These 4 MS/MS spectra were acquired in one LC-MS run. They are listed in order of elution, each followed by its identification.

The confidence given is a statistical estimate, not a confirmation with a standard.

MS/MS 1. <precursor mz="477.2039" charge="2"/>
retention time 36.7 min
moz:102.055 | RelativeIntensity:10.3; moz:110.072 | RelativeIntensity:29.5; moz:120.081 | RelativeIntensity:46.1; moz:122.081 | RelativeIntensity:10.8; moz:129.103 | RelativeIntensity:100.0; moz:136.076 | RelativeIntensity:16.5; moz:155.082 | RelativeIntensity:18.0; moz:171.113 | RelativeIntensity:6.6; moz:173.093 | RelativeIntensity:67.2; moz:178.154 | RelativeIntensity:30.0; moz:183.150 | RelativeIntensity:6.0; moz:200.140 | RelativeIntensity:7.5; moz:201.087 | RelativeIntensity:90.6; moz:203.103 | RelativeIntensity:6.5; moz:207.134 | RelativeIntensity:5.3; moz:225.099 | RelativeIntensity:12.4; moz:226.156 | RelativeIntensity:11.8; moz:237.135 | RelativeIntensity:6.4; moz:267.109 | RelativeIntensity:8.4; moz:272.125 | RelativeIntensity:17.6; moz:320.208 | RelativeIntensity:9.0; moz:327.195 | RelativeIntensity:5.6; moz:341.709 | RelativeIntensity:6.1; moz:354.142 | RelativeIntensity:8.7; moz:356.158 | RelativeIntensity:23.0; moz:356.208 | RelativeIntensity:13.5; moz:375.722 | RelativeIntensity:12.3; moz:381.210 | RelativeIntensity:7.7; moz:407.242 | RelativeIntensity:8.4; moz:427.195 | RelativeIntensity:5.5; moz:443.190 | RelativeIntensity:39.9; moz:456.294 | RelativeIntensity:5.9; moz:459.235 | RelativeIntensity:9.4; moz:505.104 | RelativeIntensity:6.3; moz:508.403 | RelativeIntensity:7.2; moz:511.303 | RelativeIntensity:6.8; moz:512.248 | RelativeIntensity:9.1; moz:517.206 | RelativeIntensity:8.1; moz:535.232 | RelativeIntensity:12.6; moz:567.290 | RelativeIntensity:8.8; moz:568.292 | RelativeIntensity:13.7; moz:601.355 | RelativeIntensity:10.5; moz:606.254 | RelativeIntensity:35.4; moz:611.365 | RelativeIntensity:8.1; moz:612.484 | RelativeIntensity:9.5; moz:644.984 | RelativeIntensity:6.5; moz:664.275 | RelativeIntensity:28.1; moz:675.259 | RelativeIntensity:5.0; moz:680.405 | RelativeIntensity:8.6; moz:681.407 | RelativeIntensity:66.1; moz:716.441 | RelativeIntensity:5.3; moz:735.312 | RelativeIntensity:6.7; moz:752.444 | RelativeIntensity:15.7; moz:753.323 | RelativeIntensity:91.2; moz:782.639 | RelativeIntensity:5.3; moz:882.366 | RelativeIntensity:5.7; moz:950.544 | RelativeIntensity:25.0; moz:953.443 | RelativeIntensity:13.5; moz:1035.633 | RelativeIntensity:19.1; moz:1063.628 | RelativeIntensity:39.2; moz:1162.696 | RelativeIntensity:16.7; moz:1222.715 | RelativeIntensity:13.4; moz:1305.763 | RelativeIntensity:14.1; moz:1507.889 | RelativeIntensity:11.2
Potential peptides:
* AEFYSHEA | 0.99
PTMs: none
Molecular formula: C43H56N10O15
Precursor error: +0.6 ppm
Protein's organism: Homo sapiens
Matched peaks:
moz:102.055 | RelativeIntensity:10.3 | ann:Imm-E; moz:110.072 | RelativeIntensity:29.5 | ann:Imm-H; moz:120.081 | RelativeIntensity:46.1 | ann:Imm-F; moz:122.081 | RelativeIntensity:10.8 | ann:unknown; moz:129.103 | RelativeIntensity:100.0 | ann:unknown; moz:136.076 | RelativeIntensity:16.5 | ann:Imm-Y; moz:155.082 | RelativeIntensity:18.0 | ann:unknown; moz:171.113 | RelativeIntensity:6.6 | ann:unknown; moz:173.093 | RelativeIntensity:67.2 | ann:a2; moz:178.154 | RelativeIntensity:30.0 | ann:unknown; moz:183.150 | RelativeIntensity:6.0 | ann:unknown; moz:200.140 | RelativeIntensity:7.5 | ann:unknown; moz:201.087 | RelativeIntensity:90.6 | ann:b2; moz:203.103 | RelativeIntensity:6.5 | ann:unknown; moz:207.134 | RelativeIntensity:5.3 | ann:unknown; moz:225.099 | RelativeIntensity:12.4 | ann:unknown; moz:226.156 | RelativeIntensity:11.8 | ann:unknown; moz:237.135 | RelativeIntensity:6.4 | ann:unknown; moz:267.109 | RelativeIntensity:8.4 | ann:unknown; moz:272.125 | RelativeIntensity:17.6 | ann:unknown; moz:320.208 | RelativeIntensity:9.0 | ann:unknown; moz:327.195 | RelativeIntensity:5.6 | ann:unknown; moz:341.709 | RelativeIntensity:6.1 | ann:unknown; moz:354.142 | RelativeIntensity:8.7 | ann:int SHE; moz:356.158 | RelativeIntensity:23.0 | ann:y3; moz:356.208 | RelativeIntensity:13.5 | ann:unknown; moz:375.722 | RelativeIntensity:12.3 | ann:unknown; moz:381.210 | RelativeIntensity:7.7 | ann:unknown; moz:407.242 | RelativeIntensity:8.4 | ann:unknown; moz:427.195 | RelativeIntensity:5.5 | ann:unknown; moz:443.190 | RelativeIntensity:39.9 | ann:y4; moz:456.294 | RelativeIntensity:5.9 | ann:unknown; moz:459.235 | RelativeIntensity:9.4 | ann:unknown; moz:505.104 | RelativeIntensity:6.3 | ann:unknown; moz:508.403 | RelativeIntensity:7.2 | ann:unknown; moz:511.303 | RelativeIntensity:6.8 | ann:unknown; moz:512.248 | RelativeIntensity:9.1 | ann:unknown; moz:517.206 | RelativeIntensity:8.1 | ann:int YSHE; moz:535.232 | RelativeIntensity:12.6 | ann:int FYSH; moz:567.290 | RelativeIntensity:8.8 | ann:unknown; moz:568.292 | RelativeIntensity:13.7 | ann:unknown; moz:601.355 | RelativeIntensity:10.5 | ann:unknown; moz:606.254 | RelativeIntensity:35.4 | ann:y5; moz:611.365 | RelativeIntensity:8.1 | ann:unknown; moz:612.484 | RelativeIntensity:9.5 | ann:unknown; moz:644.984 | RelativeIntensity:6.5 | ann:unknown; moz:664.275 | RelativeIntensity:28.1 | ann:unknown; moz:675.259 | RelativeIntensity:5.0 | ann:unknown; moz:680.405 | RelativeIntensity:8.6 | ann:unknown; moz:681.407 | RelativeIntensity:66.1 | ann:unknown; moz:716.441 | RelativeIntensity:5.3 | ann:unknown; moz:735.312 | RelativeIntensity:6.7 | ann:b6; moz:752.444 | RelativeIntensity:15.7 | ann:unknown; moz:753.323 | RelativeIntensity:91.2 | ann:y6; moz:782.639 | RelativeIntensity:5.3 | ann:unknown; moz:882.366 | RelativeIntensity:5.7 | ann:y7; moz:950.544 | RelativeIntensity:25.0 | ann:unknown; moz:953.443 | RelativeIntensity:13.5 | ann:unknown; moz:1035.633 | RelativeIntensity:19.1 | ann:unknown; moz:1063.628 | RelativeIntensity:39.2 | ann:unknown; moz:1162.696 | RelativeIntensity:16.7 | ann:unknown; moz:1222.715 | RelativeIntensity:13.4 | ann:unknown; moz:1305.763 | RelativeIntensity:14.1 | ann:unknown; moz:1507.889 | RelativeIntensity:11.2 | ann:unknown
Likely co-fragmented peptide: AEAPQLRPA, 2+, precursor 476.76. Ions: b3 272.125, y4 456.294, y6 681.407, y7 752.444

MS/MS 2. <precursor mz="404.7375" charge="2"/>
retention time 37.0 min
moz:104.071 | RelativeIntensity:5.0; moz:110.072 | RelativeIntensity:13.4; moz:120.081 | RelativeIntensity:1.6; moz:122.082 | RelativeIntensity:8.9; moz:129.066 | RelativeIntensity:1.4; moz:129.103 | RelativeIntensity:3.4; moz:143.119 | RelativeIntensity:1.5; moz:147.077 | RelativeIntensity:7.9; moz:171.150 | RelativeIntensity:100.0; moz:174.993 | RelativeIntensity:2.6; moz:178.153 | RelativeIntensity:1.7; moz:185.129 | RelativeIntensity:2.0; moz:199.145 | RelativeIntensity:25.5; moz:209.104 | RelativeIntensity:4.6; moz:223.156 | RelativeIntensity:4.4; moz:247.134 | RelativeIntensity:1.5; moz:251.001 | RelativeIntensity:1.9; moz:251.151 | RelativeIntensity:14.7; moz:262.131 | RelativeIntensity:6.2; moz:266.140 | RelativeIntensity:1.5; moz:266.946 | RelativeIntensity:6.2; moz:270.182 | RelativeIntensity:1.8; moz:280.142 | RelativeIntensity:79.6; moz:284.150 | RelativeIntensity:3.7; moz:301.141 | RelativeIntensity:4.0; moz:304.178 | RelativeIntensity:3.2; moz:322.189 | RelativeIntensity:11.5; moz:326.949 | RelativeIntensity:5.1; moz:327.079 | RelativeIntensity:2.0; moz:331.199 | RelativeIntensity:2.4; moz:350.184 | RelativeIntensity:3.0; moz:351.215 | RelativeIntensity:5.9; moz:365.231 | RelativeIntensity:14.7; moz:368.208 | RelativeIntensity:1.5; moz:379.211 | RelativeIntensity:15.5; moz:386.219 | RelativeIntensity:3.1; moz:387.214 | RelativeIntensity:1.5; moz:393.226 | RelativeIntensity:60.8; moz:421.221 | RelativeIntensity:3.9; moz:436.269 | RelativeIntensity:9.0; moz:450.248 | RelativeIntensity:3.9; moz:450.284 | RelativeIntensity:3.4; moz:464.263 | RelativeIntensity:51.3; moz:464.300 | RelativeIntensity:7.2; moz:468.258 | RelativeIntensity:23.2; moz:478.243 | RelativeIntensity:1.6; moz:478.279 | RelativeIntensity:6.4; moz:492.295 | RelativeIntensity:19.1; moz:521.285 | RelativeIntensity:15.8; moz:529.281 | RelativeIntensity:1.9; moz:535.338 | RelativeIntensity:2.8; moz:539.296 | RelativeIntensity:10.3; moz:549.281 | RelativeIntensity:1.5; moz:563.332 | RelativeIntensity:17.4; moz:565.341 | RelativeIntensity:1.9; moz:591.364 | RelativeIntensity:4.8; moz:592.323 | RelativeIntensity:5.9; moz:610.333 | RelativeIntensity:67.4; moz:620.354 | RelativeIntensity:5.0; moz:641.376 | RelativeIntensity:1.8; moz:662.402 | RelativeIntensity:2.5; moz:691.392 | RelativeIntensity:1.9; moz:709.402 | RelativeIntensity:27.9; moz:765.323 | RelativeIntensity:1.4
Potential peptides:
* VVAAHLAGA | 0.99
PTMs: none
Molecular formula: C36H61N11O10
Precursor error: +0.2 ppm
Protein's organism: Homo sapiens
Matched peaks:
moz:104.071 | RelativeIntensity:5.0 | ann:unknown; moz:110.072 | RelativeIntensity:13.4 | ann:Imm-H; moz:120.081 | RelativeIntensity:1.6 | ann:unknown; moz:122.082 | RelativeIntensity:8.9 | ann:unknown; moz:129.066 | RelativeIntensity:1.4 | ann:y2-H2O; moz:129.103 | RelativeIntensity:3.4 | ann:unknown; moz:143.119 | RelativeIntensity:1.5 | ann:unknown; moz:147.077 | RelativeIntensity:7.9 | ann:y2; moz:171.150 | RelativeIntensity:100.0 | ann:a2; moz:174.993 | RelativeIntensity:2.6 | ann:unknown; moz:178.153 | RelativeIntensity:1.7 | ann:unknown; moz:185.129 | RelativeIntensity:2.0 | ann:unknown; moz:199.145 | RelativeIntensity:25.5 | ann:b2; moz:209.104 | RelativeIntensity:4.6 | ann:unknown; moz:223.156 | RelativeIntensity:4.4 | ann:unknown; moz:247.134 | RelativeIntensity:1.5 | ann:unknown; moz:251.001 | RelativeIntensity:1.9 | ann:unknown; moz:251.151 | RelativeIntensity:14.7 | ann:unknown; moz:262.131 | RelativeIntensity:6.2 | ann:unknown; moz:266.140 | RelativeIntensity:1.5 | ann:unknown; moz:266.946 | RelativeIntensity:6.2 | ann:unknown; moz:270.182 | RelativeIntensity:1.8 | ann:b3; moz:280.142 | RelativeIntensity:79.6 | ann:int AAH; moz:284.150 | RelativeIntensity:3.7 | ann:unknown; moz:301.141 | RelativeIntensity:4.0 | ann:unknown; moz:304.178 | RelativeIntensity:3.2 | ann:unknown; moz:322.189 | RelativeIntensity:11.5 | ann:int AHL; moz:326.949 | RelativeIntensity:5.1 | ann:unknown; moz:327.079 | RelativeIntensity:2.0 | ann:unknown; moz:331.199 | RelativeIntensity:2.4 | ann:y4; moz:350.184 | RelativeIntensity:3.0 | ann:unknown; moz:351.215 | RelativeIntensity:5.9 | ann:unknown; moz:365.231 | RelativeIntensity:14.7 | ann:unknown; moz:368.208 | RelativeIntensity:1.5 | ann:unknown; moz:379.211 | RelativeIntensity:15.5 | ann:int VAAH; moz:386.219 | RelativeIntensity:3.1 | ann:unknown; moz:387.214 | RelativeIntensity:1.5 | ann:unknown; moz:393.226 | RelativeIntensity:60.8 | ann:int AAHL; moz:421.221 | RelativeIntensity:3.9 | ann:unknown; moz:436.269 | RelativeIntensity:9.0 | ann:unknown; moz:450.248 | RelativeIntensity:3.9 | ann:unknown; moz:450.284 | RelativeIntensity:3.4 | ann:a5; moz:464.263 | RelativeIntensity:51.3 | ann:unknown; moz:464.300 | RelativeIntensity:7.2 | ann:unknown; moz:468.258 | RelativeIntensity:23.2 | ann:y5; moz:478.243 | RelativeIntensity:1.6 | ann:unknown; moz:478.279 | RelativeIntensity:6.4 | ann:b5; moz:492.295 | RelativeIntensity:19.1 | ann:unknown; moz:521.285 | RelativeIntensity:15.8 | ann:unknown; moz:529.281 | RelativeIntensity:1.9 | ann:unknown; moz:535.338 | RelativeIntensity:2.8 | ann:unknown; moz:539.296 | RelativeIntensity:10.3 | ann:y6; moz:549.281 | RelativeIntensity:1.5 | ann:unknown; moz:563.332 | RelativeIntensity:17.4 | ann:unknown; moz:565.341 | RelativeIntensity:1.9 | ann:unknown; moz:591.364 | RelativeIntensity:4.8 | ann:b6; moz:592.323 | RelativeIntensity:5.9 | ann:unknown; moz:610.333 | RelativeIntensity:67.4 | ann:y7; moz:620.354 | RelativeIntensity:5.0 | ann:unknown; moz:641.376 | RelativeIntensity:1.8 | ann:unknown; moz:662.402 | RelativeIntensity:2.5 | ann:b7; moz:691.392 | RelativeIntensity:1.9 | ann:unknown; moz:709.402 | RelativeIntensity:27.9 | ann:y8; moz:765.323 | RelativeIntensity:1.4 | ann:unknown

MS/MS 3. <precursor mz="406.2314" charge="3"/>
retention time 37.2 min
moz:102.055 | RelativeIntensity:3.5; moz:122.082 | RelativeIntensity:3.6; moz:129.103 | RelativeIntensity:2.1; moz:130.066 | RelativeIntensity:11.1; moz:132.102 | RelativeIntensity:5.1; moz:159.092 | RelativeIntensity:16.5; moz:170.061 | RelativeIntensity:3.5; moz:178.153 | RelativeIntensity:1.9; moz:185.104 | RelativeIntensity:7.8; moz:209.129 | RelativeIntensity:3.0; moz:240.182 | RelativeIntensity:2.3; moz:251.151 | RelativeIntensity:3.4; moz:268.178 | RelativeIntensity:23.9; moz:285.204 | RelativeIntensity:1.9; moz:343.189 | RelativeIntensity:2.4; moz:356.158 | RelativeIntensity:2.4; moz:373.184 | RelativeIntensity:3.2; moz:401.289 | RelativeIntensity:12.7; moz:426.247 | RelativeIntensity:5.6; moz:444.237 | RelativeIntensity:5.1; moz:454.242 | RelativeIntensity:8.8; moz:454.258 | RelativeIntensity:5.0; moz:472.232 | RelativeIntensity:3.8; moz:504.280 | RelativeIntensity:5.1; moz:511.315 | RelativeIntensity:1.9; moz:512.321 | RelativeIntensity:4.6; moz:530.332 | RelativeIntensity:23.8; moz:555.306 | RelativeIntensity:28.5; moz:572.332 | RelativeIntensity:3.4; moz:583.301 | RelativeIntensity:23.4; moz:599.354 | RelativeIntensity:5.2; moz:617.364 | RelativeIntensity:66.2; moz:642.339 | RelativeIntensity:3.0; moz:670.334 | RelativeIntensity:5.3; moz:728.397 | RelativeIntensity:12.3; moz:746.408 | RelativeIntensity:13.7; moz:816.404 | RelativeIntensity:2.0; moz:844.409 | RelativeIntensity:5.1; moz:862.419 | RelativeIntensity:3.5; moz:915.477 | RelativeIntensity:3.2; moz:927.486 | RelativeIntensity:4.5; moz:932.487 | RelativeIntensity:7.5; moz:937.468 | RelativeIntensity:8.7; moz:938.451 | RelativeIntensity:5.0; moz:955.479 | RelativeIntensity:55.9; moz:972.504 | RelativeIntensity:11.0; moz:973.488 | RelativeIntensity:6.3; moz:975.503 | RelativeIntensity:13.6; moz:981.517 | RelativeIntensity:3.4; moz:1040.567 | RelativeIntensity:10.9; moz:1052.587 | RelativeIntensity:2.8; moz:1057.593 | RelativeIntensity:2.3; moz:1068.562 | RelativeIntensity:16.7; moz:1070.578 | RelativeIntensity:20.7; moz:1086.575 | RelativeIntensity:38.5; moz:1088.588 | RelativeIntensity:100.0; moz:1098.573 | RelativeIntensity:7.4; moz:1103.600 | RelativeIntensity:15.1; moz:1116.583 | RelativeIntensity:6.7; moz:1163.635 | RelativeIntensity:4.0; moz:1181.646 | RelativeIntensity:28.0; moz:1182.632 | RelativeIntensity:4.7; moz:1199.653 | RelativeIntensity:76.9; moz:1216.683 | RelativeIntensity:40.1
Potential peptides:
* KRWESERIL | 0.99
PTMs: none
Molecular formula: C54H89N17O15
Precursor error: -0.0 ppm
Protein's organism: Homo sapiens
Matched peaks:
moz:102.055 | RelativeIntensity:3.5 | ann:Imm-E; moz:122.082 | RelativeIntensity:3.6 | ann:unknown; moz:129.103 | RelativeIntensity:2.1 | ann:unknown; moz:130.066 | RelativeIntensity:11.1 | ann:unknown; moz:132.102 | RelativeIntensity:5.1 | ann:y1; moz:159.092 | RelativeIntensity:16.5 | ann:Imm-W; moz:170.061 | RelativeIntensity:3.5 | ann:unknown; moz:178.153 | RelativeIntensity:1.9 | ann:unknown; moz:185.104 | RelativeIntensity:7.8 | ann:unknown; moz:209.129 | RelativeIntensity:3.0 | ann:unknown; moz:240.182 | RelativeIntensity:2.3 | ann:unknown; moz:251.151 | RelativeIntensity:3.4 | ann:unknown; moz:268.178 | RelativeIntensity:23.9 | ann:b2-NH3; moz:285.204 | RelativeIntensity:1.9 | ann:b2; moz:343.189 | RelativeIntensity:2.4 | ann:int RW; moz:356.158 | RelativeIntensity:2.4 | ann:unknown; moz:373.184 | RelativeIntensity:3.2 | ann:int SER; moz:401.289 | RelativeIntensity:12.7 | ann:y3; moz:426.247 | RelativeIntensity:5.6 | ann:unknown; moz:444.237 | RelativeIntensity:5.1 | ann:unknown; moz:454.242 | RelativeIntensity:8.8 | ann:unknown; moz:454.258 | RelativeIntensity:5.0 | ann:b3-NH3; moz:472.232 | RelativeIntensity:3.8 | ann:int RWE; moz:504.280 | RelativeIntensity:5.1 | ann:unknown; moz:511.315 | RelativeIntensity:1.9 | ann:unknown; moz:512.321 | RelativeIntensity:4.6 | ann:y4-H2O; moz:530.332 | RelativeIntensity:23.8 | ann:y4; moz:555.306 | RelativeIntensity:28.5 | ann:unknown; moz:572.332 | RelativeIntensity:3.4 | ann:unknown; moz:583.301 | RelativeIntensity:23.4 | ann:b4-NH3; moz:599.354 | RelativeIntensity:5.2 | ann:y5-H2O; moz:617.364 | RelativeIntensity:66.2 | ann:y5; moz:642.339 | RelativeIntensity:3.0 | ann:unknown; moz:670.334 | RelativeIntensity:5.3 | ann:b5-NH3; moz:728.397 | RelativeIntensity:12.3 | ann:y6-H2O; moz:746.408 | RelativeIntensity:13.7 | ann:y6; moz:816.404 | RelativeIntensity:2.0 | ann:b6; moz:844.409 | RelativeIntensity:5.1 | ann:unknown; moz:862.419 | RelativeIntensity:3.5 | ann:unknown; moz:915.477 | RelativeIntensity:3.2 | ann:unknown; moz:927.486 | RelativeIntensity:4.5 | ann:unknown; moz:932.487 | RelativeIntensity:7.5 | ann:y7; moz:937.468 | RelativeIntensity:8.7 | ann:unknown; moz:938.451 | RelativeIntensity:5.0 | ann:unknown; moz:955.479 | RelativeIntensity:55.9 | ann:b7-NH3; moz:972.504 | RelativeIntensity:11.0 | ann:b7; moz:973.488 | RelativeIntensity:6.3 | ann:unknown; moz:975.503 | RelativeIntensity:13.6 | ann:unknown; moz:981.517 | RelativeIntensity:3.4 | ann:unknown; moz:1040.567 | RelativeIntensity:10.9 | ann:unknown; moz:1052.587 | RelativeIntensity:2.8 | ann:unknown; moz:1057.593 | RelativeIntensity:2.3 | ann:unknown; moz:1068.562 | RelativeIntensity:16.7 | ann:b8-NH3; moz:1070.578 | RelativeIntensity:20.7 | ann:y8-H2O; moz:1086.575 | RelativeIntensity:38.5 | ann:unknown; moz:1088.588 | RelativeIntensity:100.0 | ann:y8; moz:1098.573 | RelativeIntensity:7.4 | ann:unknown; moz:1103.600 | RelativeIntensity:15.1 | ann:unknown; moz:1116.583 | RelativeIntensity:6.7 | ann:unknown; moz:1163.635 | RelativeIntensity:4.0 | ann:unknown; moz:1181.646 | RelativeIntensity:28.0 | ann:unknown; moz:1182.632 | RelativeIntensity:4.7 | ann:unknown; moz:1199.653 | RelativeIntensity:76.9 | ann:unknown; moz:1216.683 | RelativeIntensity:40.1 | ann:parent

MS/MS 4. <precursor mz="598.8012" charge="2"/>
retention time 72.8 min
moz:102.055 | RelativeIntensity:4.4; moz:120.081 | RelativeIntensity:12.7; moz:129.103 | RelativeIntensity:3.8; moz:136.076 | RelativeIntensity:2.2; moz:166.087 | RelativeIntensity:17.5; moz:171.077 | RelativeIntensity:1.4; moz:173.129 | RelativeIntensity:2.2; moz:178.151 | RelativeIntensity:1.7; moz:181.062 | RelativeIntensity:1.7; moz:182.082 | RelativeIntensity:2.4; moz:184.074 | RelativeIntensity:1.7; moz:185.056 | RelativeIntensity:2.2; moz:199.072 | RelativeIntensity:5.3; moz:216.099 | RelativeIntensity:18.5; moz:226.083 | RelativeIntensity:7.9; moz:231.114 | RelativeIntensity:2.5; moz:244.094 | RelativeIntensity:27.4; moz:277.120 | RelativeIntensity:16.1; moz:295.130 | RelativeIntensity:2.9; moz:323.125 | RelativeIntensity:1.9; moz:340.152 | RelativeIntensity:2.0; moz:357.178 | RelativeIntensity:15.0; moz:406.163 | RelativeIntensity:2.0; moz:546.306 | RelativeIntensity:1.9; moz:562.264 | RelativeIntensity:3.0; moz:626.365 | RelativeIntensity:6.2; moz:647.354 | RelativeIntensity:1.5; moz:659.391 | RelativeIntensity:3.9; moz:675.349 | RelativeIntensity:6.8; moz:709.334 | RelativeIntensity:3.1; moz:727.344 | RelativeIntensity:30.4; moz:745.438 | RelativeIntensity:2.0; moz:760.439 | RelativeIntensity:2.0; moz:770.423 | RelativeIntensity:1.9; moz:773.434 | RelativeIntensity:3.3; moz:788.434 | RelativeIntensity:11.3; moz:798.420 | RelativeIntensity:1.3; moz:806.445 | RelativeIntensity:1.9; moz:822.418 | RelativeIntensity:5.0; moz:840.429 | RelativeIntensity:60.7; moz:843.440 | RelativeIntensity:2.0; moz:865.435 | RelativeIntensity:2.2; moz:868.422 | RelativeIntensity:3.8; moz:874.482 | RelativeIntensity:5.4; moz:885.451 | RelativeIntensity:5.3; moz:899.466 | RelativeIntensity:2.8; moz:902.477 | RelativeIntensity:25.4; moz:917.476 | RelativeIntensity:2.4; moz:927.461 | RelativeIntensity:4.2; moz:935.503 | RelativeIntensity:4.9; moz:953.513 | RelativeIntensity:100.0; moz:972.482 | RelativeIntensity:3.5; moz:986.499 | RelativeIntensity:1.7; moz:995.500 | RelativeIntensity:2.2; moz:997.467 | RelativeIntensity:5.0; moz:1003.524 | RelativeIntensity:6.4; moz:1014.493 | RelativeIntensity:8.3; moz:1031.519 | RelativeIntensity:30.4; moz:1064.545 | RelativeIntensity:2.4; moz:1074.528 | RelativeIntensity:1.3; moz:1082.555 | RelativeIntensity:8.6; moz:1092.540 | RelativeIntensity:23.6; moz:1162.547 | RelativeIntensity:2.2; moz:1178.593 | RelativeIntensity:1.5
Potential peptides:
* NELIRFEEF | 0.99
PTMs: none
Molecular formula: C55H81N13O17
Precursor error: +0.4 ppm
Protein's organism: Homo sapiens
Matched peaks:
moz:102.055 | RelativeIntensity:4.4 | ann:Imm-E; moz:120.081 | RelativeIntensity:12.7 | ann:Imm-F; moz:129.103 | RelativeIntensity:3.8 | ann:unknown; moz:136.076 | RelativeIntensity:2.2 | ann:unknown; moz:166.087 | RelativeIntensity:17.5 | ann:y1; moz:171.077 | RelativeIntensity:1.4 | ann:unknown; moz:173.129 | RelativeIntensity:2.2 | ann:unknown; moz:178.151 | RelativeIntensity:1.7 | ann:unknown; moz:181.062 | RelativeIntensity:1.7 | ann:unknown; moz:182.082 | RelativeIntensity:2.4 | ann:unknown; moz:184.074 | RelativeIntensity:1.7 | ann:unknown; moz:185.056 | RelativeIntensity:2.2 | ann:unknown; moz:199.072 | RelativeIntensity:5.3 | ann:unknown; moz:216.099 | RelativeIntensity:18.5 | ann:a2; moz:226.083 | RelativeIntensity:7.9 | ann:b2-H2O; moz:231.114 | RelativeIntensity:2.5 | ann:unknown; moz:244.094 | RelativeIntensity:27.4 | ann:b2; moz:277.120 | RelativeIntensity:16.1 | ann:y2-H2O; moz:295.130 | RelativeIntensity:2.9 | ann:y2; moz:323.125 | RelativeIntensity:1.9 | ann:unknown; moz:340.152 | RelativeIntensity:2.0 | ann:b3-NH3; moz:357.178 | RelativeIntensity:15.0 | ann:b3; moz:406.163 | RelativeIntensity:2.0 | ann:y3-H2O; moz:546.306 | RelativeIntensity:1.9 | ann:int IRFE; moz:562.264 | RelativeIntensity:3.0 | ann:int RFEE; moz:626.365 | RelativeIntensity:6.2 | ann:b5; moz:647.354 | RelativeIntensity:1.5 | ann:unknown; moz:659.391 | RelativeIntensity:3.9 | ann:unknown; moz:675.349 | RelativeIntensity:6.8 | ann:unknown; moz:709.334 | RelativeIntensity:3.1 | ann:y5-H2O; moz:727.344 | RelativeIntensity:30.4 | ann:y5; moz:745.438 | RelativeIntensity:2.0 | ann:a6; moz:760.439 | RelativeIntensity:2.0 | ann:unknown; moz:770.423 | RelativeIntensity:1.9 | ann:unknown; moz:773.434 | RelativeIntensity:3.3 | ann:b6; moz:788.434 | RelativeIntensity:11.3 | ann:unknown; moz:798.420 | RelativeIntensity:1.3 | ann:unknown; moz:806.445 | RelativeIntensity:1.9 | ann:unknown; moz:822.418 | RelativeIntensity:5.0 | ann:y6-H2O; moz:840.429 | RelativeIntensity:60.7 | ann:y6; moz:843.440 | RelativeIntensity:2.0 | ann:unknown; moz:865.435 | RelativeIntensity:2.2 | ann:unknown; moz:868.422 | RelativeIntensity:3.8 | ann:unknown; moz:874.482 | RelativeIntensity:5.4 | ann:a7; moz:885.451 | RelativeIntensity:5.3 | ann:b7-NH3; moz:899.466 | RelativeIntensity:2.8 | ann:unknown; moz:902.477 | RelativeIntensity:25.4 | ann:b7; moz:917.476 | RelativeIntensity:2.4 | ann:unknown; moz:927.461 | RelativeIntensity:4.2 | ann:unknown; moz:935.503 | RelativeIntensity:4.9 | ann:y7-H2O; moz:953.513 | RelativeIntensity:100.0 | ann:y7; moz:972.482 | RelativeIntensity:3.5 | ann:unknown; moz:986.499 | RelativeIntensity:1.7 | ann:unknown; moz:995.500 | RelativeIntensity:2.2 | ann:unknown; moz:997.467 | RelativeIntensity:5.0 | ann:unknown; moz:1003.524 | RelativeIntensity:6.4 | ann:a8; moz:1014.493 | RelativeIntensity:8.3 | ann:b8-NH3; moz:1031.519 | RelativeIntensity:30.4 | ann:b8; moz:1064.545 | RelativeIntensity:2.4 | ann:y8-H2O; moz:1074.528 | RelativeIntensity:1.3 | ann:unknown; moz:1082.555 | RelativeIntensity:8.6 | ann:y8; moz:1092.540 | RelativeIntensity:23.6 | ann:unknown; moz:1162.547 | RelativeIntensity:2.2 | ann:unknown; moz:1178.593 | RelativeIntensity:1.5 | ann:unknown

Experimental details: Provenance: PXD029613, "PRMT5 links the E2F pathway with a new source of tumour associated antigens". The sample was taken from Homo sapiens. Immunopeptidomics of HLA class I peptides from HCT116 colon cancer cells treated with the PRMT5 inhibitor T1-44 or DMSO vehicle. The aim is to find retained-intron-derived peptides presented on MHC class I after PRMT5 inhibition. Experimental condition: strain: HCT116; material: colon cancer cells. No protease was added before measurement. Tandem mass spectra were obtained on Orbitrap Fusion Lumos.